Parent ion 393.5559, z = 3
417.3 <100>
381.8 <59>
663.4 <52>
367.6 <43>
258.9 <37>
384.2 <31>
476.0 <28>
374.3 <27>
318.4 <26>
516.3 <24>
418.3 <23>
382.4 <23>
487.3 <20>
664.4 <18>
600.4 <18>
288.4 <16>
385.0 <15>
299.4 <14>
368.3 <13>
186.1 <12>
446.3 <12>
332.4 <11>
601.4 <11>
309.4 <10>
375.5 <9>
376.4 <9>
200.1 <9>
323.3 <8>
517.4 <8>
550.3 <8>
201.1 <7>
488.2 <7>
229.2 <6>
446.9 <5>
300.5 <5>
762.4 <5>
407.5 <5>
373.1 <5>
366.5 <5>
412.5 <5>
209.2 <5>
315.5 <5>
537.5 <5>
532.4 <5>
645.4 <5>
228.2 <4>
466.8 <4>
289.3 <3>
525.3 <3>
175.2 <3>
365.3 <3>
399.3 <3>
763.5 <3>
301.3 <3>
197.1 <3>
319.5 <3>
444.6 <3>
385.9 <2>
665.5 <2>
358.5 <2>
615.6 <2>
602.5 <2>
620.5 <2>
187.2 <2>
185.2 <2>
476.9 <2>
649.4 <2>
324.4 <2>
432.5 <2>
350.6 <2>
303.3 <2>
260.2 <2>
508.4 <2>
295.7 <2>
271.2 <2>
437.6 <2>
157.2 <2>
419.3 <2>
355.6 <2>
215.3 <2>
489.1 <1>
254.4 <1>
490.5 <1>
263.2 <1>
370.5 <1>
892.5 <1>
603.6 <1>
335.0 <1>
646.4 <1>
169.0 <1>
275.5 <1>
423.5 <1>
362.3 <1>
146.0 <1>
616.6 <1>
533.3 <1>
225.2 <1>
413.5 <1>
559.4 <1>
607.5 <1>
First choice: DIHPSLVEIR (secure)
Calculated mass: 1177.6455 Da | Error: +0.3 ppm | Cleavages seen: 7 of 9 | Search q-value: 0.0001 | Precursor neutral mass: 1177.646 Da
Fragment matches:
m/z 417.3: y3
m/z 381.8: b7++
m/z 663.4: b6
m/z 258.9: y4++
m/z 476.0: y8++
m/z 516.3: y4
m/z 418.3: y3 13C
m/z 664.4: b6 13C
m/z 288.4: y2
m/z 446.3: b8++
m/z 332.4: b6++
m/z 323.3: b6-H2O++
m/z 517.4: y4 13C
m/z 550.3: b5
m/z 229.2: b2
m/z 762.4: b7
m/z 407.5: y7++
m/z 315.5: y5++
m/z 175.2: y1
m/z 763.5: b7 13C

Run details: Species in the dataset: Bathymodiolus thermophilus and Bathymodiolus azoricus. The protease here was trypsin. Fragments were measured at unit resolution, so match them within 0.5 m/z.